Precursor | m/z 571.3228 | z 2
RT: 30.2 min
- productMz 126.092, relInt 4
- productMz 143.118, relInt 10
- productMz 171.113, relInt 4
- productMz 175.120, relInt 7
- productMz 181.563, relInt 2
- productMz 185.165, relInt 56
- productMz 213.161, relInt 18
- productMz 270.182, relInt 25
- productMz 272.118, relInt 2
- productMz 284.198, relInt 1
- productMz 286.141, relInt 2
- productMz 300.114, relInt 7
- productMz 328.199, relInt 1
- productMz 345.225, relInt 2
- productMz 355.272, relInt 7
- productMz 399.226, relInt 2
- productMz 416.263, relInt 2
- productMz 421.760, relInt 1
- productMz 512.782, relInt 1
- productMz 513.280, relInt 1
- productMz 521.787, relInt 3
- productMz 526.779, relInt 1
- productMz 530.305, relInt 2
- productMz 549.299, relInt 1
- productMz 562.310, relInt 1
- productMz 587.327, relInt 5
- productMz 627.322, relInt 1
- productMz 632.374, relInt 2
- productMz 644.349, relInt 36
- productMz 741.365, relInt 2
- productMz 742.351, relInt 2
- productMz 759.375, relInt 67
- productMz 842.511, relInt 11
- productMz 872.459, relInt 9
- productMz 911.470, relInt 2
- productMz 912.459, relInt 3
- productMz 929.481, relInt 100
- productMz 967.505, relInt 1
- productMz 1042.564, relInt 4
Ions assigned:
175.120  y1
345.225  y2
416.263  y3
530.305  y4
587.327  y5
644.349  y6
759.375  y7
872.459  y8
929.481  y9
1042.564  y10
521.787  y10^2
213.161  b2
270.182  b3
328.199  y2-NH3
513.280  y4-NH3
627.322  y6-NH3
741.365  y7-H2O
742.351  y7-NH3
911.470  y9-H2O
912.459  y9-NH3
512.782  y10-H2O^2
185.165  a2
562.310  precursor-H2O^2
171.113  internal IG
284.198  internal IGI
286.141  internal GID
399.226  internal IGID
126.092  imm(K(ac)-NH3)
143.118  imm(K(ac))
Shortlist:
* VIGIDGGNAK(ac)R: 99%
Mods: acetylation on K10 | Chemical formula: C48H84N16O16 | Calculated mass: 1140.6251 Da | Precursor mass error: +5.2 ppm | Bonds covered: 10 of 10 | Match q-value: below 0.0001 | Protein: Alcohol dehydrogenase 5 (ADH5, P38113) | Position in protein: 201-211 | Taxon: Saccharomyces cerevisiae | Residues whose order the peaks leave open: none

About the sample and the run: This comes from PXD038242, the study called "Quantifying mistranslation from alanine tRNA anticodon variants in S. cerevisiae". Organism: Saccharomyces cerevisiae. Digestion protease: trypsin. The instrument in this experiment was Orbitrap Eclipse; ions were fragmented by HCD.